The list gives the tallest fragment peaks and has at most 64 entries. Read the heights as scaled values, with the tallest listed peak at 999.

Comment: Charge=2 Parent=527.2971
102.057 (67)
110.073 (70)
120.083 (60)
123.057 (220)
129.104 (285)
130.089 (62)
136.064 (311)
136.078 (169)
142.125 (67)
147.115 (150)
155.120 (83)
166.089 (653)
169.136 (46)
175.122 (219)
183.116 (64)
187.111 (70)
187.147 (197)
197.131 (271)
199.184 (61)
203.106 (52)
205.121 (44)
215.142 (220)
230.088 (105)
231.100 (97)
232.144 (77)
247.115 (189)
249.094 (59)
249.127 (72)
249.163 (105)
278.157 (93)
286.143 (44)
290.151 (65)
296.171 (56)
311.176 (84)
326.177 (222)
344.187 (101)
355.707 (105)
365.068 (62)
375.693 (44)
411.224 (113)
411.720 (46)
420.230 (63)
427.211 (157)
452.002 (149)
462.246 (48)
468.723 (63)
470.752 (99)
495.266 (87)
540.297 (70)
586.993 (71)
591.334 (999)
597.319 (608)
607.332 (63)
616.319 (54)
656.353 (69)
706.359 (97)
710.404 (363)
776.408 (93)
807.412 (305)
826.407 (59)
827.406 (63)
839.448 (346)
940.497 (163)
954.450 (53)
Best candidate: LTEIGIHDR
How sure: firm
Close rivals: n/a
Modifications: none
Precursor error: +17.2 ppm
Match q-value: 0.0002
Precursor neutral mass: 1052.580 Da
Stretches of unproven order: none
Fragment ions: immonium E at 102.057; immonium H at 110.073; y1 at 175.122; a2 at 187.147; b2-H2O at 197.131; b2 at 215.142; y2 at 290.151; b3-H2O at 326.177; b3 at 344.187; y6++ at 355.707; y7-H2O++ at 411.224; y7-NH3++ at 411.720; y7++ at 420.230; y3 at 427.211; y8++ at 470.752; y4 at 540.297; y5 at 597.319; y6 at 710.404; y7 at 839.448; y8 at 940.497
Probable co-eluting peptide: VM(ox)TDPYVGR, 2+, precursor 527.26. Ions: y2 at 232.144; b2 at 247.115; y5 at 591.334; y6 at 706.359; y7 at 807.412; y8 at 954.450

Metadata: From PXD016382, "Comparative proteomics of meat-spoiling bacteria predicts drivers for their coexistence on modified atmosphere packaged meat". The sample: material: bacterial cells; medium: meat simulation medium; time: exponential growth phase. Proteolytic enzyme: trypsin. MS/MS on Q Exactive HF-X, fragmentation by HCD.